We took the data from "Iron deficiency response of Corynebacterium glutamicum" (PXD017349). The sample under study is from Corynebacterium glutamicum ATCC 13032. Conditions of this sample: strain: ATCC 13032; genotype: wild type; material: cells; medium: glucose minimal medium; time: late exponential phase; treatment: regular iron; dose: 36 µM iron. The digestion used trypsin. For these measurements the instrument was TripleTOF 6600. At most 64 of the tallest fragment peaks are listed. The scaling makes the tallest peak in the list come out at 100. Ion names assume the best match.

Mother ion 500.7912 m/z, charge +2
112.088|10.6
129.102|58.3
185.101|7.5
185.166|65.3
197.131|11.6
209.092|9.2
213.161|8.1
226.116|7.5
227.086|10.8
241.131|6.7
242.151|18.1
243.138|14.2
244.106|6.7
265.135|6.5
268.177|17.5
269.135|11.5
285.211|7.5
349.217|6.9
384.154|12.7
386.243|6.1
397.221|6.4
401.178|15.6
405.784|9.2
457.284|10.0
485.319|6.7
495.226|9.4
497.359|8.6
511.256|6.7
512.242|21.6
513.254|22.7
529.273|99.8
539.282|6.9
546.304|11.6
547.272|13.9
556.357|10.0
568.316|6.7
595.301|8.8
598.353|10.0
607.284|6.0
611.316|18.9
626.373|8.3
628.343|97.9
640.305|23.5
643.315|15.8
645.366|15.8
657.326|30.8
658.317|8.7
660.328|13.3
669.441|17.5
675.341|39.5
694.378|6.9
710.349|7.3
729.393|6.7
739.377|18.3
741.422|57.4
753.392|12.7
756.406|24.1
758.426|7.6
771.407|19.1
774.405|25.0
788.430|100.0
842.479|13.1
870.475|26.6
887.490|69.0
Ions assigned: {"imm. R-NH3": 112.088, "a2": 185.166, "b2": 213.161, "y2-H2O": 242.151, "y2-NH3": 243.138, "int(RED)": 401.178, "b4": 497.359, "int(KRED)": 529.273, "y5-NH3": 643.315, "y5": 660.328, "b6": 741.422, "y6-NH3": 771.407, "y6": 788.430, "y7-NH3": 870.475, "y7": 887.490}
Assignment: IVKREDQL
Match confidence: 99%
PTMs: none | Molecular formula: C43H77N13O14 | Precursor mass error: -3.4 ppm | Matched intensity: 42% | Backbone bonds with an ion: 5 of 7 | Species: Corynebacterium glutamicum | Observed mass: 999.568 Da